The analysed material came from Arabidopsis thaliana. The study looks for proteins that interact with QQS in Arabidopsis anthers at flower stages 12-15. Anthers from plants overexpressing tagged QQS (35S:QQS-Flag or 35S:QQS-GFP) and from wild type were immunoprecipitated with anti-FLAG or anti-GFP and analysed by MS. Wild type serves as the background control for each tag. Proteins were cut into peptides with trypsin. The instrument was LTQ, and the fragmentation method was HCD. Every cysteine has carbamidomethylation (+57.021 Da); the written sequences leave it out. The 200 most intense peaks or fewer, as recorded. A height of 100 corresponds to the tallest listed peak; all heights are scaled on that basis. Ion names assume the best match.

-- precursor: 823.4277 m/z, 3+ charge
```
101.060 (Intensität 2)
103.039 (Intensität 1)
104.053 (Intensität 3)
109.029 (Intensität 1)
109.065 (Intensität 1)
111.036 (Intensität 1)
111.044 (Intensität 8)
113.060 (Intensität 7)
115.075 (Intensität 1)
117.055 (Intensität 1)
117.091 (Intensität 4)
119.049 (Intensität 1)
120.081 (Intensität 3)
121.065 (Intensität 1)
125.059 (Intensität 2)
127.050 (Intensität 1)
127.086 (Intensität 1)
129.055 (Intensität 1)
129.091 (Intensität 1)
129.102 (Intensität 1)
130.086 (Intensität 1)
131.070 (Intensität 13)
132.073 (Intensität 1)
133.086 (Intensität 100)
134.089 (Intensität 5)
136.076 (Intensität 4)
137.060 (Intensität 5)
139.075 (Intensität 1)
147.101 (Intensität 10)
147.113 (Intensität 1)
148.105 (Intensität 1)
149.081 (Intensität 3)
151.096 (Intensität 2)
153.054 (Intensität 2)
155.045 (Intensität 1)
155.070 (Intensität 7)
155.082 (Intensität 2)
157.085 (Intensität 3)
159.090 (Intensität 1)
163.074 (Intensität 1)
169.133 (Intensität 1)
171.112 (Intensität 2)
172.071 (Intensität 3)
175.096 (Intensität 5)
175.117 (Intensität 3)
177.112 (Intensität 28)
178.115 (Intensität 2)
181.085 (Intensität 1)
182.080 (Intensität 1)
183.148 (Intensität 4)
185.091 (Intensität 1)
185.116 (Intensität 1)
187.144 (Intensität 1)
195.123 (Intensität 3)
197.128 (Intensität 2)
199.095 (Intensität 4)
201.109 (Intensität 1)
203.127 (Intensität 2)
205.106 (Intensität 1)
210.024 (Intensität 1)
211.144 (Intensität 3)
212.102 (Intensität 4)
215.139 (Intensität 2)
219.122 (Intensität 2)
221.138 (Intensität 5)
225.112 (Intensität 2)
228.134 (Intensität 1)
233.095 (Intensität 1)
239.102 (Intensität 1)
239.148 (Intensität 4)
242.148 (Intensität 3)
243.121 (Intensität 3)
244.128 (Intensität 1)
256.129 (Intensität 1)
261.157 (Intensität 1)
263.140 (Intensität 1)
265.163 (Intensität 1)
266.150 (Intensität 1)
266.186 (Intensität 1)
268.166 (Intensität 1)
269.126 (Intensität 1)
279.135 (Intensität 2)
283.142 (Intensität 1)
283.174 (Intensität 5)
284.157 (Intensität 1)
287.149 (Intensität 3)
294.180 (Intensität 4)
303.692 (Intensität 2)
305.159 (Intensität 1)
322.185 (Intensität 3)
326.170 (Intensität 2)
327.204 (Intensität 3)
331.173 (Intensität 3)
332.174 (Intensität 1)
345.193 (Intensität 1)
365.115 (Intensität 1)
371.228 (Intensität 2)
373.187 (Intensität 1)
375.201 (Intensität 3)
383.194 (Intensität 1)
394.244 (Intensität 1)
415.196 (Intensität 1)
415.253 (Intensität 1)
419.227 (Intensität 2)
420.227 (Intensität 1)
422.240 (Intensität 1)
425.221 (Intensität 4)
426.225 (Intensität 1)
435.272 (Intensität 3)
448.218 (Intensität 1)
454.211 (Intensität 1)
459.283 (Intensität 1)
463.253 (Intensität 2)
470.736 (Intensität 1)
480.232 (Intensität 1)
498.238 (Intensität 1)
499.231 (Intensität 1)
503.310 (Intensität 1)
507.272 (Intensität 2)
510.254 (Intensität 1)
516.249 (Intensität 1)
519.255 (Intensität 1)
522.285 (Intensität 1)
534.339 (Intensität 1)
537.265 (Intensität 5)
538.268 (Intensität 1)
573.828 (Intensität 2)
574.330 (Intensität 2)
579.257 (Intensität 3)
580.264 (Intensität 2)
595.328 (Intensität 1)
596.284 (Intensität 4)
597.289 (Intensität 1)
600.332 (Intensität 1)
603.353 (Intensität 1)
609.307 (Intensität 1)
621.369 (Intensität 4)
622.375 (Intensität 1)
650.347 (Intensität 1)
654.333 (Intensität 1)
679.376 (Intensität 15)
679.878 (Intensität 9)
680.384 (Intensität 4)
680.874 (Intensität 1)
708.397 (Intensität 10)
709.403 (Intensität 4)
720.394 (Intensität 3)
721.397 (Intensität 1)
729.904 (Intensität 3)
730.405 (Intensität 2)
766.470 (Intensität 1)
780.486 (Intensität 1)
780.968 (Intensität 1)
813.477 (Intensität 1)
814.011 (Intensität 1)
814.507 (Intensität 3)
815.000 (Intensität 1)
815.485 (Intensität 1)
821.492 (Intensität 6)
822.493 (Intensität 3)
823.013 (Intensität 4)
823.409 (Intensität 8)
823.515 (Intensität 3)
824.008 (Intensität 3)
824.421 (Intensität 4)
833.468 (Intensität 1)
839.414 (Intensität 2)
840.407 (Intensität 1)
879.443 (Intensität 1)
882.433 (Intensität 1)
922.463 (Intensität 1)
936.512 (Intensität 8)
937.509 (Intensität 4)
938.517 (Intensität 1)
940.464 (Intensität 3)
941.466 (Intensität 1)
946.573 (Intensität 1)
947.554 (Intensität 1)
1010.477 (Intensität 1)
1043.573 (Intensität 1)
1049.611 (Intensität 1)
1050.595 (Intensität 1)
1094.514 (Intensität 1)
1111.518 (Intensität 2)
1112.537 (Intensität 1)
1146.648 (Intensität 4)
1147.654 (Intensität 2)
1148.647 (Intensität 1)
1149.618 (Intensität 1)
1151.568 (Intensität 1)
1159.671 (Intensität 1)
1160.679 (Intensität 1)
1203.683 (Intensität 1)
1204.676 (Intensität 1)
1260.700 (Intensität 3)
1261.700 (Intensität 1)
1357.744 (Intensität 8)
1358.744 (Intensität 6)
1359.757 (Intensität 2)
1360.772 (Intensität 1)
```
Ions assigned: 104.053 immonium M; 120.081 immonium F; 155.045 b2-NH3; 172.071 b2; 175.117 y1; 212.102 int. PGG; 256.129 int. TPG; 266.150 int. PSV-H2O; 268.166 int. GPL; 269.126 b3; 284.157 int. PSV; 294.180 int. PPV; 305.159 y2-NH3; 322.185 y2; 326.170 int. PLD; 383.194 int. GPLD; 415.196 int. VMPS; 422.240 int. PGGPL; 425.221 int. PPVM; 426.225 int. PPVM M+1; 435.272 y3; 448.218 b5-NH3; 516.249 int. PSVMT; 534.339 y4; 537.265 int. PGGPLD; 538.268 int. PGGPLD M+1; 573.828 y10²⁺; 574.330 y10²⁺ M+1; 579.257 b6-NH3; 580.264 b6-NH3 M+1; 596.284 b6; 597.289 b6 M+1; 603.353 y5-H2O; 609.307 int. PPVMPS; 621.369 y5; 622.375 y5 M+1; 679.376 y13²⁺; 679.878 y13²⁺ M+1; 680.384 y13²⁺ M+2; 708.397 y6; 709.403 y6 M+1; 729.904 y14²⁺; 730.405 y14²⁺ M+1; 821.492 y7; 822.493 y7 M+1; 879.443 b9; 936.512 y8; 937.509 y8 M+1; 938.517 y8 M+2; 1010.477 b10; 1049.611 y9; 1094.514 b11-NH3; 1111.518 b11; 1146.648 y10; 1147.654 y10 M+1; 1148.647 y10 M+2; 1203.683 y11; 1204.676 y11 M+1; 1260.700 y12; 1261.700 y12 M+1; 1357.744 y13; 1358.744 y13 M+1; 1359.757 y13 M+2
Call: GNPPVMPSVMTPGGPLDLSSVLFR, 0.99
Mods: none
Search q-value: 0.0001